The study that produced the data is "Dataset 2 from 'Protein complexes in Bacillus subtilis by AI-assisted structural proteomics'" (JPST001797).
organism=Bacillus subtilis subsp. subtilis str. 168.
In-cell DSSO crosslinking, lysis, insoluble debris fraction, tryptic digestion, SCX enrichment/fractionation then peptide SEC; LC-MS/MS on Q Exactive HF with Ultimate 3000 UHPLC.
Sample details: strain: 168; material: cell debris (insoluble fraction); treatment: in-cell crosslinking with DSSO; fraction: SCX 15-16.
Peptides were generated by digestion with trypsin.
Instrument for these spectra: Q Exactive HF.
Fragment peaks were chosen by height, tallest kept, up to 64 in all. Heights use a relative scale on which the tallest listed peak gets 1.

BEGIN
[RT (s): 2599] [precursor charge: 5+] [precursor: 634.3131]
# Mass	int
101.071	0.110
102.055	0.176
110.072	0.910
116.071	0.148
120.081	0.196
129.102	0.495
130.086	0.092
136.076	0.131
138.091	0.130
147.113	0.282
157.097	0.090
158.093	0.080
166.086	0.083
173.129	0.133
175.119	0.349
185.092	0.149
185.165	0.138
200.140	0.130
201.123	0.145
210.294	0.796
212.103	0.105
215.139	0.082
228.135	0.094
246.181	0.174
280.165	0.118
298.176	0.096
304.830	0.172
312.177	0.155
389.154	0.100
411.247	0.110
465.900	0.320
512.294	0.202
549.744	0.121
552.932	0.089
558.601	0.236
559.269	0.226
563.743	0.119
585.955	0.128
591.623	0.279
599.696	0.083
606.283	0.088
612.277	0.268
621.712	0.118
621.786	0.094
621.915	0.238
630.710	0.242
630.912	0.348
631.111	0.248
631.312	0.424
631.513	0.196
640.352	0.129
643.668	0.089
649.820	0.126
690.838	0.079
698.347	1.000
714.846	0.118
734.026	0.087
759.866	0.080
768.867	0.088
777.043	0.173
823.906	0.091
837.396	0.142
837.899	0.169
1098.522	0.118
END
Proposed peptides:
  GTAM(ox)HTVM(ox)QHIPLSHVPSIEEAEQTVHR | 90%
Modifications: oxidation on M4 and oxidation on M8
Intensity explained: 58%
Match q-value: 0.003
Protein match: ATP-dependent helicase/nuclease subunit A (addA, P23478)
Location: 1061-1088
Precursor neutral mass: 3166.529 Da
Order not fixed by the main ion series: G1-H10, P12-S14, S18-I19, E20-E23
Identified fragments:
698.347  y12++
110.072  immonium H
631.312  prec-NH3^5 2nd isotope
175.119  y1+
630.912  prec-NH3^5
465.900  y12+++
591.623  b16+++
631.111  prec-NH3^5 isotope
630.710  prec-H2O^5
558.601  b15+++
512.294  y4+
631.513  prec-NH3^5 3rd isotope
102.055  immonium E
837.899  b15++ isotope
312.177  y2+
185.092  int(PS)
201.123  int(TV)
837.396  b15++
173.129  int(TV-CO)
640.352  y5+
649.820  y11++
563.743  b10++
1098.522  y9+
280.165  int(PLS-H2O)
101.071  immonium Q
411.247  y3+
212.103  b3-H2O+
298.176  int(PLS)
157.097  int(PS-CO)
643.668  y17+++
768.867  b14++
759.866  b14-H2O++
158.093  y1-NH3+